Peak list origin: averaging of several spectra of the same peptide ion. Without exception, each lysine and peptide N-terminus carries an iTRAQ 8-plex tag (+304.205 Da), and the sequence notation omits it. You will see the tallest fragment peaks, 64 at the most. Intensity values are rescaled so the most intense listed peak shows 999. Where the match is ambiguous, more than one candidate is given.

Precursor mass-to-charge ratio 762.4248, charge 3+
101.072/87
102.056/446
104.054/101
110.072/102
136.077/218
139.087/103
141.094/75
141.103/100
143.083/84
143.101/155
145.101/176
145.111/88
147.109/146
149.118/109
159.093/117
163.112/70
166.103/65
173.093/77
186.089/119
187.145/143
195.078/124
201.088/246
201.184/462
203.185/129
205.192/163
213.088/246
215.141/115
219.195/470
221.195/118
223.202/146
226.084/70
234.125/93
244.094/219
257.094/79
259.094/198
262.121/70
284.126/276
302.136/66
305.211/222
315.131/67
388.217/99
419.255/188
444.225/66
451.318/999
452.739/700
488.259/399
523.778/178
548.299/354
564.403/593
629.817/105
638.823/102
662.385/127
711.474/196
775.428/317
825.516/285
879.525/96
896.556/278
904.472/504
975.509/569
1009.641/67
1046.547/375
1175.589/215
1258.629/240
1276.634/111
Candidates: {"NELNEAAETLANFLK": "secure"}
Elemental formula: C87[13C]14H165N25[15N]2O32; Source protein: Phosphoheptose isomerase (gmhA, P63224); Taxon: Escherichia coli; Residues whose order the peaks leave open: L3-N4
Ions assigned:
* 451.318 = y1
* 564.403 = y2
* 975.509 = b6
* 904.472 = b5
* 102.056 = immonium E
* 1046.547 = b7
* 548.299 = b2
* 775.428 = b4
* 825.516 = y4
* 896.556 = y5
* 284.126 = int AET-H2O
* 201.088 = int EA
* 1258.629 = b9-H2O
* 305.211 = intact tag
* 244.094 = int NE
* 1175.589 = b8
* 711.474 = y3
* 419.255 = b1
* 187.145 = int TL-CO
* 186.089 = int AN
* 215.141 = int TL
* 1276.634 = b9
* 879.525 = y5-NH3
* 234.125 = int NF-CO
* 143.083 = int AA
* 173.093 = int EA-CO
* 262.121 = int NF
* 226.084 = int NE-H2O
* 315.131 = int NEA
* 1009.641 = y6
* 302.136 = int AET

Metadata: Biological source: Escherichia coli. Fragmentation: HCD.